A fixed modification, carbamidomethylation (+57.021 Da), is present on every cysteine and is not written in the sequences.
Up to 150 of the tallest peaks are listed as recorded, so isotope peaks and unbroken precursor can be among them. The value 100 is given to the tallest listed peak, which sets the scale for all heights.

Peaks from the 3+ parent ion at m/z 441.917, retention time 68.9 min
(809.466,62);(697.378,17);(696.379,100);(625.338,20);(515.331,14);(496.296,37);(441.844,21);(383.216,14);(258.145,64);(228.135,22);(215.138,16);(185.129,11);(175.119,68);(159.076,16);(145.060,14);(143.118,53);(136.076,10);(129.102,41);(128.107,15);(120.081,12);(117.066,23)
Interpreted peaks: 175.119 y1 +R, 383.216 y3 +AH, 496.296 y4 +L, 625.338 y5 +E, 696.379 y6 +A, 809.466 y7 +I, 145.060 b2 +SG, 258.145 b3 +I, 117.066 a2, 159.076 int TG, 185.129 int IA, 215.138 int IT, 697.378 y6 13C
Best candidate: SGITGVIAELAHR
Reliability: near certain, 99%
Runners-up: nothing close
Modifications: none
Calculated monoisotopic mass: 1322.7306 Da
Observed mass: 1322.729 Da
Order not fixed by the main ion series: S1-G2, T4-V6, A11-H12

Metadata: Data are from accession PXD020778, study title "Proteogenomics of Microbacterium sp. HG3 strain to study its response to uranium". Organism: Microbacterium sp. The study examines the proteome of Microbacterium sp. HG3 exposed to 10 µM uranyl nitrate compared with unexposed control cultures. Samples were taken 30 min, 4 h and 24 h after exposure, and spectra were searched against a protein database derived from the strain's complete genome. Sample conditions: strain: HG3. The sample was digested using trypsin. The instrument was Q Exactive HF.